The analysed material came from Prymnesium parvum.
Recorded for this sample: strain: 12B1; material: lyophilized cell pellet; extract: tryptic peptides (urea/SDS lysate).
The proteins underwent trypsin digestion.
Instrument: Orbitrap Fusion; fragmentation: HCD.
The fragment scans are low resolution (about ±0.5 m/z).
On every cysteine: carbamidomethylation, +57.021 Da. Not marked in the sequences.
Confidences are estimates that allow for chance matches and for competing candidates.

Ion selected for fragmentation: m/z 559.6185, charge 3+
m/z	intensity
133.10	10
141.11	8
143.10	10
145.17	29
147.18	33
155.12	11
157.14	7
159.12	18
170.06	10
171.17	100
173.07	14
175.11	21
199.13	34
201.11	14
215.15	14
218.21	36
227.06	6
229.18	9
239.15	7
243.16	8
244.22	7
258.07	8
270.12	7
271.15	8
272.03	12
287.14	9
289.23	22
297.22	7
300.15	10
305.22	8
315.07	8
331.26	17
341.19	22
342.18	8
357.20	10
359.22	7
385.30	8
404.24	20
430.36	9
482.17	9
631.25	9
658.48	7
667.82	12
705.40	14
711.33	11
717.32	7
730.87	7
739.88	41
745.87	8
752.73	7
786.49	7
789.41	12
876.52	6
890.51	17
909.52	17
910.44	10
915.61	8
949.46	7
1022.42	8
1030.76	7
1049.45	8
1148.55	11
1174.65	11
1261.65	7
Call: VVGSCGSDEKVEVLAK - confident, 99%
Matched intensity: 42%
Backbone bonds with an ion: 13 of 15
Taxon: Prymnesium parvum
Measured neutral mass: 1675.834 Da
Order taken from the database: G6-S7, V11-E12
Annotation: y1 at 147.18 | y2 at 218.21 | y3 at 331.26 | y4 at 430.36 | y6 at 658.48 | y7 at 786.49 | y8 at 915.61 | y9 at 1030.76 | y11 at 1174.65 | y12^2 at 667.82 | y13^2 at 711.33 | y14^2 at 739.88 | y15^2 at 789.41 | b2 at 199.13 | y2-17 at 201.11 | b3-17 at 239.15 | a2 at 171.17